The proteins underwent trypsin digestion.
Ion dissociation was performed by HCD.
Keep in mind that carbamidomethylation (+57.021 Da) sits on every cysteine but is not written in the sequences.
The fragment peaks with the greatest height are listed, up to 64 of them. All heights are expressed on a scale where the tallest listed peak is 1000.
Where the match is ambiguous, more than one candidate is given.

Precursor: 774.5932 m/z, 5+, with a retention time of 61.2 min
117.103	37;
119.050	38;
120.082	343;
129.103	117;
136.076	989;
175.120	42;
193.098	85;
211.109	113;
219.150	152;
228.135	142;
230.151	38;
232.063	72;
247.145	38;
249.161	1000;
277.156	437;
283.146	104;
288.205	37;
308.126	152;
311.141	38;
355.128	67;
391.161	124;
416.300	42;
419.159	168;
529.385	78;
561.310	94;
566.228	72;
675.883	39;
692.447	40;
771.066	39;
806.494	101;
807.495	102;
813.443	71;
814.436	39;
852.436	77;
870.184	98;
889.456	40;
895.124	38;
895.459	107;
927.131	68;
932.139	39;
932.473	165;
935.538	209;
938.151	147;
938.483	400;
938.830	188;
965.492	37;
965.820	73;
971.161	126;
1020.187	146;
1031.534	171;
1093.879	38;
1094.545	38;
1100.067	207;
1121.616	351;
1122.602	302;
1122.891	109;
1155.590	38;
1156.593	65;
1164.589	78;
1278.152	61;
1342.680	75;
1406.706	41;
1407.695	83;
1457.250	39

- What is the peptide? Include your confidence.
  YIVQSGYFVEENLQHWSYFQTKWENYLKLR (0.99)

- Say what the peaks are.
  120.082 is imm(F); 136.076 is imm(Y); 175.120 is y(1); 219.150 is internal FV-CO; 228.135 is internal VQ; 230.151 is internal TK; 247.145 is internal FV; 249.161 is a(2); 277.156 is b(2); 283.146 is internal YF-CO; 288.205 is y(2); 308.126 is internal SGY; 311.141 is internal YF; 416.300 is y(3); 529.385 is y(4); 561.310 is y(8)^2; 675.883 is y(10)^2; 692.447 is y(5); 806.494 is y(6); 807.495 is y(6) M+1; 813.443 is y(12)^2; 895.124 is y(20)^3; 895.459 is y(20)^3 M+1; 935.538 is y(7); 971.161 is y(22)^3; 1020.187 is y(23)^3; 1031.534 is y(15)^2; 1100.067 is y(16)^2; 1121.616 is y(8); 1155.590 is y(17)-NH3^2; 1406.706 is y(21)^2

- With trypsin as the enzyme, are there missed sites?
  The number of missed sites is 2: after K22 and K28.

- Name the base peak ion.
  The ion a(2) accounts for m/z 249.161: the first 2 residues (YI), charge 1+, minus CO.

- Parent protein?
  ADP-ribosylhydrolase ARH1 (ADPRH, P54922), residues 205 to 234.